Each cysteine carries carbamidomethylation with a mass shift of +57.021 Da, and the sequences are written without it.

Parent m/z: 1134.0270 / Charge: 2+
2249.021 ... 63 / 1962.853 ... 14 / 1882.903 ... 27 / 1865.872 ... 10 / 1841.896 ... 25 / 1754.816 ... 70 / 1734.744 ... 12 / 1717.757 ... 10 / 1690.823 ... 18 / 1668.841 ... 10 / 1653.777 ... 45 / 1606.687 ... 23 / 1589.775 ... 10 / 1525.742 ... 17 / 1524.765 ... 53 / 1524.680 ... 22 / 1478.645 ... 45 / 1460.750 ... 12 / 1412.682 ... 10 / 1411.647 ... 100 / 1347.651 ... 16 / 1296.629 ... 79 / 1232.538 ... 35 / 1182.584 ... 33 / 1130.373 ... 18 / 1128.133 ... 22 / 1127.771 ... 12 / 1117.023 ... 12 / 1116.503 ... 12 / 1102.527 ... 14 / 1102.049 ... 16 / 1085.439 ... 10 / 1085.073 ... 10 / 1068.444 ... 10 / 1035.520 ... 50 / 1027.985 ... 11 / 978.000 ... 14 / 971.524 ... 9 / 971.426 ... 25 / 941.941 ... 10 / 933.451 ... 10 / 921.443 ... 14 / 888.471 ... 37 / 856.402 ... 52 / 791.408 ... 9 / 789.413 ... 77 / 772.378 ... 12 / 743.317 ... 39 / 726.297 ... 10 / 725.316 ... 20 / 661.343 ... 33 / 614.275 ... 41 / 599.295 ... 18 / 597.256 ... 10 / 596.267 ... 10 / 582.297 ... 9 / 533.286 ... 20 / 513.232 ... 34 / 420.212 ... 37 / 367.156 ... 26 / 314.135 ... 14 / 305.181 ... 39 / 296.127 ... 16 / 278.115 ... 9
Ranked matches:
1. DPTAQTELDNFM(ox)VQQLDGTK [fairly high, 90%]
2. DPTAQTELDNYMVQQLDGTK [very low, 5%]
Modified residues: oxidation on M12; Formula: C95H151N25O37S; Precursor error: -1.3 ppm; Matched intensity: 77%; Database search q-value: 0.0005; Precursor neutral mass: 2266.039 Da; Residues whose order the peaks leave open: D1-P2, G18-K20
Fragment ions (top candidate):
296.127,b3-H2O
305.181,y3
314.135,b3
367.156,b4-H2O
420.212,y4
513.232,b5
533.286,y5
596.267,b6-H2O
597.256,b6-NH3
614.275,b6
661.343,y6
725.316,b7-H2O
726.297,b7-NH3
743.317,b7
772.378,y7-NH3
789.413,y7
856.402,b8
888.471,y8
933.451,y16-NH3++
941.941,y16++
971.426,b9
1027.985,y18++
1035.520,y9
1068.444,b10-NH3
1182.584,y10
1232.538,b11
1296.629,y11
1347.651,y12-CH4SO
1411.647,y12
1478.645,b13
1524.765,y13
1589.775,y14-CH4SO
1606.687,b14
1653.777,y14
1690.823,y15-CH4SO
1717.757,b15-NH3
1734.744,b15
1754.816,y15
1865.872,y16-NH3
1882.903,y16
1962.853,b17

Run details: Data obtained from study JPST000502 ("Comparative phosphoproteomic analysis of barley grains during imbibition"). Recorded for this sample: organism: Hordeum vulgare; strain: Golden Promise; material: embryo; extract: phosphopeptide enrichment (HAMMOC, titania). Cleaved with trypsin. Analysis was carried out on TripleTOF 5600.